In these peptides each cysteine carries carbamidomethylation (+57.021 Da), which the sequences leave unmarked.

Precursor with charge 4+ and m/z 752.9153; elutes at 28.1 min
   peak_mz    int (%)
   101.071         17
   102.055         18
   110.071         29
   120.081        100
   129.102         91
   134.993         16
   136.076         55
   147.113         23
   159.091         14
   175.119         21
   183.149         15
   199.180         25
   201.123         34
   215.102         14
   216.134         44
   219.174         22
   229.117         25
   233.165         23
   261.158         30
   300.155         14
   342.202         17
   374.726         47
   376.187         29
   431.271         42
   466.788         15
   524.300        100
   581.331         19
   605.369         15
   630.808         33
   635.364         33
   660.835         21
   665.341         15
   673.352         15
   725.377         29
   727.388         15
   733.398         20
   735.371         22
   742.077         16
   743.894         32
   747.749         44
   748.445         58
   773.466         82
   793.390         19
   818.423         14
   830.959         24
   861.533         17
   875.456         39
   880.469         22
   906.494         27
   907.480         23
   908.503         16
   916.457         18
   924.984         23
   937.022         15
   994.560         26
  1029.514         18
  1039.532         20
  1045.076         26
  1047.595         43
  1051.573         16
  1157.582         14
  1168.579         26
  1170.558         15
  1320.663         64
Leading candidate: HREVILLADLVDVSKPGEEVEVTGIYK, 90%
Neutral mass: 3007.632 Da
Residues the ladder does not order: H1-I5, D12-K15, P16-E19, V20-V22, T23-Y26
Fragment ions: 102.055 E immonium, 110.071 H immonium, 129.102 y(1)-H2O, 136.076 Y immonium, 147.113 y(1), 300.155 internal LAD, 342.202 internal EVI, 374.726 b(6)^2, 431.271 b(7)^2, 466.788 b(8)^2, 524.300 b(9)^2, 581.331 y(5), 635.364 b(5), 660.835 y(12)^2, 748.445 b(6), 861.533 b(7), 875.456 y(16)^2, 908.503 y(8), 924.984 y(17)^2, 1047.595 b(9), 1320.663 y(12)

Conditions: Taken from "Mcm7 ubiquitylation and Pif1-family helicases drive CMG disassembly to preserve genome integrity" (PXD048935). The origin of the sample is Saccharomyces cerevisiae. Recorded for this sample: strain: W303 background; material: cell extract immunoprecipitate; time: mid S-phase; extract: IgG immunoprecipitation, gel lane cut into 40 slices. The digesting enzyme was trypsin. Mass spectrometer used: Orbitrap Exploris 480.